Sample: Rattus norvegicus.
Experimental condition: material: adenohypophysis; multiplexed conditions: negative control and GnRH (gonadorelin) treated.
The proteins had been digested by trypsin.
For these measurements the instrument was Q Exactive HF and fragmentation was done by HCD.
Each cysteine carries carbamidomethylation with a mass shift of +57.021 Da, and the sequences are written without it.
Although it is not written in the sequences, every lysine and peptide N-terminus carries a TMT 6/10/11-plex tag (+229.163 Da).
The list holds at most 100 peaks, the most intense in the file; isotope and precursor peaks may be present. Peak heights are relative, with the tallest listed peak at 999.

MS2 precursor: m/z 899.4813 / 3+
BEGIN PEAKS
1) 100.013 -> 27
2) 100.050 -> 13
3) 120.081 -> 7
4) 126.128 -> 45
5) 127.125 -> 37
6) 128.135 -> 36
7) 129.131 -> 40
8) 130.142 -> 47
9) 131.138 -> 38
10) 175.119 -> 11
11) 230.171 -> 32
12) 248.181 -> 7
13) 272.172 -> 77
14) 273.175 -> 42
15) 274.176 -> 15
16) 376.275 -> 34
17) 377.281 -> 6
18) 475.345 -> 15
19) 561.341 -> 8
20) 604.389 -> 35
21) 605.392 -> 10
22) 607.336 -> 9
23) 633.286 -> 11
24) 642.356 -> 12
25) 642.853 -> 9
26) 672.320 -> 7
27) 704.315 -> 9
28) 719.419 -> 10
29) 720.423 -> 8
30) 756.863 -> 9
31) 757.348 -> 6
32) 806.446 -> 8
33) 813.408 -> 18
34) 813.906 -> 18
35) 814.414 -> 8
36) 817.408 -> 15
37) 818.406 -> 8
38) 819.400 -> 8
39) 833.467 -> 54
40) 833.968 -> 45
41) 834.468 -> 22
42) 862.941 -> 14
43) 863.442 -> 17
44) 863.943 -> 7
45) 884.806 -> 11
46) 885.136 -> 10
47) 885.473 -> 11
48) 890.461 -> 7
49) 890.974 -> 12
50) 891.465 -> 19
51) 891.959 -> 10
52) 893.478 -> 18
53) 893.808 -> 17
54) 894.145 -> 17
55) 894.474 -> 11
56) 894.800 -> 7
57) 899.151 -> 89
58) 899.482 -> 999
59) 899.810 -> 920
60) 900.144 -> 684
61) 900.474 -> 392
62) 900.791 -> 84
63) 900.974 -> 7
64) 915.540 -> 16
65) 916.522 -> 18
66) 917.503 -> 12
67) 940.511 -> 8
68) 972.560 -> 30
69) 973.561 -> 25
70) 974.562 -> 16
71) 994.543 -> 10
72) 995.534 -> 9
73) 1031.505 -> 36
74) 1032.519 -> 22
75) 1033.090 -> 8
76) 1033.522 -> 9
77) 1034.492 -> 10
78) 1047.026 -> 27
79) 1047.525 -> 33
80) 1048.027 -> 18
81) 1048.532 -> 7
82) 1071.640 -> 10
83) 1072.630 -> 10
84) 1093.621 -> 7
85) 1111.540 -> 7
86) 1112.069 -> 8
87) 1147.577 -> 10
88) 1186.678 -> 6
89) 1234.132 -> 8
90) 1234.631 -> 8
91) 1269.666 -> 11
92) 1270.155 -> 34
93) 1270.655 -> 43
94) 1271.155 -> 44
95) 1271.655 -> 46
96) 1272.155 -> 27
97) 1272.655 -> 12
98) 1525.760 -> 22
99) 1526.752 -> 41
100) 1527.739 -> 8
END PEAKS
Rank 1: unassigned
Precursor neutral mass: 2695.422 Da